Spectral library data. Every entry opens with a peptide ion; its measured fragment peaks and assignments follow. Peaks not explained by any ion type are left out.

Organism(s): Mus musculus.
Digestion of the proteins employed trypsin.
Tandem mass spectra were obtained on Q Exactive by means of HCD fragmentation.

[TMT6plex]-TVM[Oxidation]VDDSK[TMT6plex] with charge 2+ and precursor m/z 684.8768
(230.171 10000) cleaved tag
(303.223 1107) a1
(331.218 3452) b1
(376.276 1622) y1
(402.292 2415) a2
(430.287 1823) b2
(463.308 5508) y2
(513.325 1194) b3-CH4SO
(578.335 2014) y3
(652.877 6860) parent-CH4SO++
(653.380 7446) parent-CH4SO++ iso1
(727.420 1212) b5-CH4SO
(842.447 1470) b6-CH4SO
(875.469 1262) y6-CH4SO
(974.535 805) y7-CH4SO
Conf.: 99%

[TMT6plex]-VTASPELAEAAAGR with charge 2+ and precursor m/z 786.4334
(158.093 1061) y1-NH3
(175.119 1313) y1
(201.087 396) internal-AE
(215.114 382) y2-NH3
(227.103 784) internal-PE
(230.171 10000) cleaved tag
(286.152 558) y3-NH3
(301.244 3015) a1
(303.178 412) y3
(329.239 2957) b1
(340.186 469) internal-PEL
(430.287 2178) b2
(445.253 2438) y5
(473.328 512) a3
(501.324 1600) b3
(560.361 470) a4
(570.346 597) b4-H2O
(588.356 2512) b4
(758.418 1028) y8
(814.451 1721) b6
(927.537 641) b7
(984.513 1952) y10
(1071.543 771) y11
(1142.583 948) y12
(1243.629 1747) y13
Conf.: 99%

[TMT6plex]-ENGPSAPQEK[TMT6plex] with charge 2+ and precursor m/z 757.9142
(230.171 10000) cleaved tag
(331.219 1995) a1
(359.213 3011) b1
(376.276 3592) y1
(473.257 2341) b2
(505.321 1241) y2
(530.279 1693) b3
(714.359 1061) b5
(730.431 6960) y4
(749.408 1390) parent-NH3++
(785.400 2925) b6
(985.554 1141) y7
Conf.: 99%

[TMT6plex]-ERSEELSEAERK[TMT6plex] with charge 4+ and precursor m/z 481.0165
(102.056 3301) Imm-E
(230.171 10000) cleaved tag
(258.161 1295) b2++
(266.693 1473) y2++
(366.198 1433) b4++
(366.732 2398) y4++
(376.275 2782) y1
(430.720 2062) b5++
(474.771 2847) y6++
(521.773 1295) b7-H2O++
(522.268 4685) b7-NH3++
(530.779 1405) b7++
(531.313 1553) y7++
(595.299 3205) b8++
(630.819 959) b9++
(843.406 1011) b5-NH3
Conf.: 99%